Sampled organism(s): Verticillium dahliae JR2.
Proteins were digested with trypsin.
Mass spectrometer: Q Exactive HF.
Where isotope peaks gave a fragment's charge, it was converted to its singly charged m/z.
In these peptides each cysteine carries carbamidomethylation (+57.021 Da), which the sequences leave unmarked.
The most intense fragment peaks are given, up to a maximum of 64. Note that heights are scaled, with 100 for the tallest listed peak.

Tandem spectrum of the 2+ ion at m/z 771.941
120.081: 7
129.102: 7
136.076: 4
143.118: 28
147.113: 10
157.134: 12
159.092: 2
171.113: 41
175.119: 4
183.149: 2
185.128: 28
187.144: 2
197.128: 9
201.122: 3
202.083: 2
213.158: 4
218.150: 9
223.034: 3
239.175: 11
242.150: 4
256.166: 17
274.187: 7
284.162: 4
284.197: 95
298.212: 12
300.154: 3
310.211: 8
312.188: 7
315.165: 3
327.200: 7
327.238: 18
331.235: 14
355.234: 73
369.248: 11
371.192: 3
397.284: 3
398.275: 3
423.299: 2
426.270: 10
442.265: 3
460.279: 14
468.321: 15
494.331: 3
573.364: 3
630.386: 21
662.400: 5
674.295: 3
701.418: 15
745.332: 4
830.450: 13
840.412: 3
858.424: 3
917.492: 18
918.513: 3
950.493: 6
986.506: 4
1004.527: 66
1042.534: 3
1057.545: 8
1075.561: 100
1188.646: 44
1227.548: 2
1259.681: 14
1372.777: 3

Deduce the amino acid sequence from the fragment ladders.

Precursor: m/z 771.941; charge: 2+; neutral mass: 1541.867 Da.

y-ion series, C-terminus onward, starting at 19.018 (water plus a proton):
y1 147.113: +128.095 = K
y2 218.150: +71.037 = A
y3 331.235: +113.085 = L/I
y4 460.279: +129.044 = E
y5 573.364: +113.085 = L/I
y6 630.386: +57.022 = G
y7 701.418: +71.032 = A
y9 917.492: +216.074 = a gap that may be D + T, or E + S (this step gives no order)
y10 1004.527: +87.035 = S
y11 1075.561: +71.034 = A
y12 1188.646: +113.085 = L/I
y13 1259.681: +71.035 = A
y14 1372.777: +113.096 = L/I
MH+ exceeds the last y ion by 170.10, corresponding to a gap that may be A + V, or G + L/I (this step gives no order)

b series, read from the N-terminus, beginning at a proton (1.007):
b2 171.113: +170.106 = a gap that may be A + V, or G + L/I (this step gives no order)
b3 284.197: +113.084 = L/I
b4 355.234: +71.037 = A
b5 468.321: +113.087 = L/I

Together the steps give {170.106}LALAS{216.074}AGLELAK, with each open stretch written as its mass. Any L could be I.

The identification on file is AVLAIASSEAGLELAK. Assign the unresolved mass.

- AV: calculated 170.106, observed 170.106
- SE: calculated 216.075, observed 216.074
Peptide mass: 1541.866 Da (calculated).

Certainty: near certain, 99%
Annotated peaks: 1075.561 y11; 284.197 b3; 355.234 b4; 1004.527 y10; 1188.646 y12; 171.113 b2; 143.118 a2; 185.128 LA internal; 630.386 y6; 917.492 y9; 327.238 a4; 256.166 AIA internal; 468.321 b5; 701.418 y7; 1259.681 y13; 331.235 y3; 460.279 y4; 298.212 LAI internal; 157.134 LA-CO internal; 369.248 LAIA internal; 147.113 y1; 218.150 y2; 1057.545 y11-H2O; 129.102 y1-H2O; 986.506 y10-H2O; 242.150 AGL internal; 213.158 VL internal; 371.192 EAGL internal; 573.364 y5; 1372.777 y14; 300.154 GLE internal; 442.265 y4-H2O; 201.122 y2-NH3